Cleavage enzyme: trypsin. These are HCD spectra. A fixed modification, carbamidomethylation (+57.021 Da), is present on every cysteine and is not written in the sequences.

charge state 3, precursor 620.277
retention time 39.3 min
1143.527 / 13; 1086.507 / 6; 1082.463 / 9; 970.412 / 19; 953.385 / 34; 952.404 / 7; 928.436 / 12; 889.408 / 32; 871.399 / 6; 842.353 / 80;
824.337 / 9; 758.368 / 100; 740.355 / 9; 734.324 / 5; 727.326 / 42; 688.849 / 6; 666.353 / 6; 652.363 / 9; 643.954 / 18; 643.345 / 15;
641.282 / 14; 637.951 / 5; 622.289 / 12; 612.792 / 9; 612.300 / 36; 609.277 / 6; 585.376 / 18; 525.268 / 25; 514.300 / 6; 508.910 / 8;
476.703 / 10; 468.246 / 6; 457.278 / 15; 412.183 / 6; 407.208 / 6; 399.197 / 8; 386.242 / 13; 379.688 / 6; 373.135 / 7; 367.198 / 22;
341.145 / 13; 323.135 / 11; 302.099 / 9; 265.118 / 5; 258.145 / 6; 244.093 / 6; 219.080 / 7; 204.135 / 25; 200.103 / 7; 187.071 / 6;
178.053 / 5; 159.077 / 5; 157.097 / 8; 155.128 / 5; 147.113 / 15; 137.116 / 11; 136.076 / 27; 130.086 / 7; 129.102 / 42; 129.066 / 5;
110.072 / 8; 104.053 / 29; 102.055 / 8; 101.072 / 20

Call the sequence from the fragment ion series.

Precursor record: m/z 620.277 | charge 3+ | neutral mass 1857.809 Da.

y ladder, starting at 19.018 for water plus a proton, read from the C-terminus:
y1 147.113: +128.095 = K
y2 204.135: +57.022 = G
y3 367.198: +163.063 = Y
y4 468.246: +101.048 = T
y5 525.268: +57.022 = G
y6 612.300: +87.032 = S
y7 727.326: +115.026 = a gap consistent with D
y8 842.353: +115.027 = D
y9 970.412: +128.059 = Q
The last y ion falls 888.40 short of MH+, which corresponds to an unassigned stretch

The b series goes from the N-terminus, and its starting value is a proton (1.007):
b 386.242: +385.235 = an unassigned stretch
b 457.278: +71.036 = A
b 514.300: +57.022 = G
b 643.345: +129.045 = E
b 758.368: +115.023 = D
b 889.408: +131.040 = M

Putting the steps together: (385.235 Da)AGEDMQD(115.026 Da)SGTYGK. This is not a full sequence.

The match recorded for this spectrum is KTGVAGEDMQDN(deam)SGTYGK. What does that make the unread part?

The gap of 385.235 is KTGV, calculated 385.233.
The gap of 115.026 is N(deam), calculated 115.027.
Whole peptide: calculated 1857.805 Da, measured 1857.809.

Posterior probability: 99%
Assignments: 758.368: b8, 842.353: y8, 727.326: y7, 129.102: y1-H2O, 612.300: y6, 953.385: y9-NH3, 889.408: b9, 104.053: imm M, 136.076: imm Y, 204.135: y2, 525.268: y5, 367.198: y3, 101.072: imm Q, 970.412: y9, 457.278: b5, 643.345: b7, 147.113: y1, 386.242: b4, 476.703: y9-H2O^2, 824.337: y8-H2O, 302.099: internal GED, 740.355: b8-H2O, 157.097: internal GV, 102.055: imm E, 373.135: internal AGED, 952.404: y9-H2O, 130.086: y1-NH3, 187.071: internal GE, 871.399: b9-H2O, 468.246: y4, 379.688: b8^2, 244.093: internal QD, 258.145: internal TGV, 514.300: b6, 129.066: internal AG, 159.077: internal TG, 265.118: internal TY